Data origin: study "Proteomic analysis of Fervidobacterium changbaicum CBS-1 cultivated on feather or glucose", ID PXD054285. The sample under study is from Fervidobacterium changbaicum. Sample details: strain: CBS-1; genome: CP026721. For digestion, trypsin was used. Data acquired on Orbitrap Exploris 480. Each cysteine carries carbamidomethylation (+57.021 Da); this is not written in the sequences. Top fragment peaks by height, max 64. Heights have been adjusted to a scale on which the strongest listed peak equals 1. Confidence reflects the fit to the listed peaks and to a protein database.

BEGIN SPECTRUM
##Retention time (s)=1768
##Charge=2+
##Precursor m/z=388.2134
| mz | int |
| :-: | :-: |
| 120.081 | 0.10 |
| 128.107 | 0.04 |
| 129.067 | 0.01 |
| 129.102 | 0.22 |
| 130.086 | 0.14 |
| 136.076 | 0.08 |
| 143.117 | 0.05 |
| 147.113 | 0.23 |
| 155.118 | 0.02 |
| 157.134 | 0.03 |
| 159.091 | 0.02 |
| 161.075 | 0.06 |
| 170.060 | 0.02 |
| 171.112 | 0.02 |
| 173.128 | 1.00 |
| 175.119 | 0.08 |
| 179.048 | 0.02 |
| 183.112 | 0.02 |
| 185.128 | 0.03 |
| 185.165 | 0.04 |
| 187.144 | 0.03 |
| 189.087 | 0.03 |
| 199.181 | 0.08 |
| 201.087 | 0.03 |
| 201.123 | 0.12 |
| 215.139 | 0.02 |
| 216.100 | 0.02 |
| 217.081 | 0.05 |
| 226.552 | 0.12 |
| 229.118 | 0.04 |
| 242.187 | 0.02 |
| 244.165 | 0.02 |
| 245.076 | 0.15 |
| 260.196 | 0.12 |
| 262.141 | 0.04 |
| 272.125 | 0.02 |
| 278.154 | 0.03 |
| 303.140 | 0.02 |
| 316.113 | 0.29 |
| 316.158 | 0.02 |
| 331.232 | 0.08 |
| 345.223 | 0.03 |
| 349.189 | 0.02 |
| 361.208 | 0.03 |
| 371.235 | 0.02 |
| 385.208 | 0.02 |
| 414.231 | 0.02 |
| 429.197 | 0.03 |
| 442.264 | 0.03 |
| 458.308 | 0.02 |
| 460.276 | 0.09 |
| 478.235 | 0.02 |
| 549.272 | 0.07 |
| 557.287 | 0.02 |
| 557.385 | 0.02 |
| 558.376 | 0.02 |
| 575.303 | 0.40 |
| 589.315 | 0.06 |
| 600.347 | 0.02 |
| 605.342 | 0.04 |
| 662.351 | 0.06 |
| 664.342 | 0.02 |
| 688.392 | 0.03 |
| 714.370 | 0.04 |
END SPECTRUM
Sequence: SIDEALK (prob. 0.50); SLDEALK (prob. 0.50)
Mass alone cannot separate the I and L versions.
Precursor neutral mass: 774.412 Da
Peak assignments (first sequence):
129.102 y1-H2O
130.086 y1-NH3
147.113 y1
157.134 internal AL-CO
173.128 a2
183.112 b2-H2O
185.128 internal AL
201.087 internal EA
201.123 b2
217.081 internal DE-CO
229.118 internal ID
242.187 y2-H2O
245.076 internal DE
260.196 y2
316.113 internal DEA
331.232 y3
429.197 internal IDEA
442.264 y4-H2O
460.276 y4
557.287 y5-H2O
575.303 y5
688.392 y6